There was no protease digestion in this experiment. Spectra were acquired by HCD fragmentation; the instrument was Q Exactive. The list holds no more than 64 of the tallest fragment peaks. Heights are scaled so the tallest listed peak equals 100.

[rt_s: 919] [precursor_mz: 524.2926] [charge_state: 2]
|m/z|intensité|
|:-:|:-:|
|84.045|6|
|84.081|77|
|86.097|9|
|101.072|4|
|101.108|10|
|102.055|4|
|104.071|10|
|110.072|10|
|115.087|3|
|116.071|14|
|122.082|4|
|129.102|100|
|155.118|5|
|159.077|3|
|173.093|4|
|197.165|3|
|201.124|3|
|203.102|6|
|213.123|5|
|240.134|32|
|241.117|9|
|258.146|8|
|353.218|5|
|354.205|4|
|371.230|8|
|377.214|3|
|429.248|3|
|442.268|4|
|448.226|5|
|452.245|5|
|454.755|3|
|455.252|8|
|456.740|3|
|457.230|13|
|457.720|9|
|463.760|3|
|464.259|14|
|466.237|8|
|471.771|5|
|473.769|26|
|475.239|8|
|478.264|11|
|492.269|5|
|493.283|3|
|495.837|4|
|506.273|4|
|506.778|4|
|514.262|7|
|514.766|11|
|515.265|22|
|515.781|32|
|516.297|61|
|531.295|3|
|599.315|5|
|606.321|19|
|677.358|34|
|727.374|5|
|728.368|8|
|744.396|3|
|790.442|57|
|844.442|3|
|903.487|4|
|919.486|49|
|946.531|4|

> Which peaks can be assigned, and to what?
imm. E-H2O: 84.045
imm. K-NH3: 84.081
imm. L/I: 86.097
imm. Q: 101.072
a_1: 101.108
y_1-H2O: 102.055
b_4-NH3(2+): 213.123
b_2-H2O: 240.134
b_2-NH3: 241.117
b_2: 258.146
b_3-H2O: 353.218
b_3-NH3: 354.205
b_3: 371.230
y_3: 377.214
b_4: 442.268
y_4: 478.264
parent-NH3(2+): 515.781
y_5: 606.321
y_6: 677.358
y_7: 790.442
y_8: 919.486

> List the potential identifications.
1) KELAQTTRT | 99%